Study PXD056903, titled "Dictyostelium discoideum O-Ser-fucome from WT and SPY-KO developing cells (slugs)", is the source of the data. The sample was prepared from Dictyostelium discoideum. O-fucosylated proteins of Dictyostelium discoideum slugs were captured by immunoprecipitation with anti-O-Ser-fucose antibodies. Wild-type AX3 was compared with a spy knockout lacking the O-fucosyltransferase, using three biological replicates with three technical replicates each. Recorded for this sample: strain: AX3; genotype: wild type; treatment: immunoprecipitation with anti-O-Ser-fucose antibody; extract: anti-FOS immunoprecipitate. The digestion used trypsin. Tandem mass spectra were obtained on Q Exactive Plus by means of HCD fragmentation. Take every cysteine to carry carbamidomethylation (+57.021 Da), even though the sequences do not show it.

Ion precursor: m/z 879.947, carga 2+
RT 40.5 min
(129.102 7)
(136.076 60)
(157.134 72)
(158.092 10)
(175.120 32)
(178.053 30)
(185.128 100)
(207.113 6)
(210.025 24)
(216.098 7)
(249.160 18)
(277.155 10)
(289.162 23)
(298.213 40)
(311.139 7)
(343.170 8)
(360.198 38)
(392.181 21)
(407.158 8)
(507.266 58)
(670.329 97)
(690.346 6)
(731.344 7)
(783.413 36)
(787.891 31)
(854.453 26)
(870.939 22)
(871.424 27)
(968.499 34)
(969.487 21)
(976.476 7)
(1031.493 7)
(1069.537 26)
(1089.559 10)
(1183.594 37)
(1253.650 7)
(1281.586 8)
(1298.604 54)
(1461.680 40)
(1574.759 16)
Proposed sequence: AILYDNTNAIYFANR, probability 0.99
Monoisotopic mass: 1757.8737 Da
Bonds covered: 13 of 14
Protein's organism: Dictyostelium discoideum
Neutral mass: 1757.879 Da
Matched peaks: 136.076 -> immonium Y | 157.134 -> a2 | 158.092 -> y1-NH3 | 175.120 -> y1 | 185.128 -> b2 | 216.098 -> internal NT | 249.160 -> internal LY-CO | 277.155 -> internal LY | 289.162 -> y2 | 298.213 -> b3 | 311.139 -> internal YF | 343.170 -> y3-NH3 | 360.198 -> y3 | 392.181 -> internal LYD | 507.266 -> y4 | 670.329 -> y5 | 690.346 -> b6 | 731.344 -> y12++ | 783.413 -> y6 | 787.891 -> y13++ | 854.453 -> y7 | 870.939 -> parent-H2O++ | 871.424 -> parent-NH3++ | 968.499 -> y8 | 976.476 -> b9 | 1069.537 -> y9 | 1089.559 -> b10 | 1183.594 -> y10 | 1281.586 -> y11-NH3 | 1298.604 -> y11 | 1461.680 -> y12 | 1574.759 -> y13